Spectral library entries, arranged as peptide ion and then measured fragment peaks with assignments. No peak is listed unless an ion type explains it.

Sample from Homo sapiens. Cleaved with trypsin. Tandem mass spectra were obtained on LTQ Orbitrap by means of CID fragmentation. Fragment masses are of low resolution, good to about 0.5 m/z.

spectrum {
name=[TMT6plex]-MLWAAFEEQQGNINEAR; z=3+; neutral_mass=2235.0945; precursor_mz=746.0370
246.1/14.7 = y2
357.2/3.0 = y3-H2O
361.1/3.6 = b1
375.1/14.7 = y3
451.3/6.3 = y8++
475.3/18.0 = b6++
489.3/84.4 = y4
515.3/10.1 = y9++
539.8/17.9 = b7++
579.8/5.6 = y10++
602.2/17.9 = y5
603.2/3.8 = y5 M+1
604.3/16.3 = b8++
660.3/13.1 = b3
716.3/21.9 = y6
717.4/9.7 = y6 M+1
731.2/19.7 = b4
732.5/62.5 = b10++
756.2/10.7 = y7-NH3
761.0/43.3 = b11++
773.3/84.9 = y7
788.9/2.9 = y14++
802.6/64.0 = b5
865.9/10.3 = b13-H2O++ or b13-NH3++
874.3/100.0 = b13++
901.4/27.6 = y8
902.4/6.8 = y8 M+1
931.5/9.8 = b6-H2O or b14++
949.5/40.0 = b6
950.4/16.0 = b6 M+1
996.2/69.7 = b15++
1029.4/11.7 = y9
1030.3/5.0 = y9 M+1
1031.6/20.4 = b16++
1078.5/34.8 = b7
1079.5/9.7 = b7 M+1
1158.4/4.5 = y10
1207.5/15.9 = b8
1208.5/8.9 = b8 M+1
1335.6/9.3 = b9
1336.7/3.3 = b9 M+1
}
Confidence: confident

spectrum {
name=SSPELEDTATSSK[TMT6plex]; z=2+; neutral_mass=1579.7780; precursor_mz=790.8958
376.2/19.6 = y1
383.0/2.4 = b4-H2O
401.2/2.8 = b4
463.2/37.8 = y2
464.2/4.2 = y2 M+1
550.3/19.3 = y3
551.4/1.8 = y3 M+1
625.3/3.8 = b6-H2O
651.4/42.8 = y4
695.0/16.6 = y11-H2O++
704.0/100.0 = y11++
705.4/2.5 = y5-NH3
722.5/25.0 = y5
723.6/7.8 = y5 M+1
758.1/6.2 = b7
759.0/2.6 = b7 M+1
782.0/23.3 = precursor-H2O++
823.4/11.6 = y6
824.3/1.7 = y6 M+1
859.2/9.1 = b8
860.2/1.4 = b8 M+1
912.4/13.8 = b9-H2O
913.5/2.9 = b9-H2O M+1
920.4/3.7 = y7-H2O
930.3/16.3 = b9
931.3/1.6 = b9 M+1
938.5/22.5 = y7
1013.3/8.9 = b10-H2O
1014.2/1.8 = b10-H2O M+1
1031.4/12.2 = b10
1032.6/1.6 = b10 M+1
1067.5/18.0 = y8
1068.4/3.0 = y8 M+1
1100.4/14.2 = b11-H2O
1101.5/2.2 = b11-H2O M+1
1118.5/15.6 = b11
1119.4/2.6 = b11 M+1
1187.5/9.7 = b12-H2O
1205.6/6.3 = b12
}
Confidence: confident

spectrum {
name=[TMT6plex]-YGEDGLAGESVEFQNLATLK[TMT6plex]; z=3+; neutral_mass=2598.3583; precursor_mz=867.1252
376.2/24.8 = y1
377.2/5.0 = y1 M+1
489.2/6.8 = y2
490.3/1.7 = y2 M+1
590.4/8.2 = y3
591.4/2.0 = y3 M+1
643.3/3.8 = y4-H2O
644.3/1.1 = y4-H2O M+1
661.3/7.7 = y4
662.5/2.8 = y4 M+1
719.1/2.4 = b12++
774.4/1.7 = y5
888.5/3.0 = y6
889.5/1.5 = y6 M+1
935.4/3.5 = b7
936.5/1.2 = b7 M+1
970.4/49.0 = b16++
1005.9/17.7 = b17++
1104.1/100.0 = y19++
1121.5/3.9 = b9
1122.5/2.3 = b9 M+1
1307.6/3.1 = b11
1308.6/2.0 = b11 M+1
1436.6/2.4 = b12
1437.6/1.5 = b12 M+1
}
Confidence: confident

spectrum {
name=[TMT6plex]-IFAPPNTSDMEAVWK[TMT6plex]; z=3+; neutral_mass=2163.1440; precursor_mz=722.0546
376.3/19.2 = y1
377.3/3.1 = y1 M+1
490.3/2.3 = b2
561.2/20.0 = b3
562.3/63.9 = y2
563.4/13.8 = y2 M+1
661.4/8.1 = y3
662.6/3.2 = y3 M+1
732.4/3.8 = y4
733.5/1.6 = y4 M+1
752.7/57.8 = b12++
802.3/100.0 = y12++ or b13++
1057.6/1.0 = b8
1172.6/1.9 = b9
1173.6/1.4 = b9 M+1
}
Confidence: confident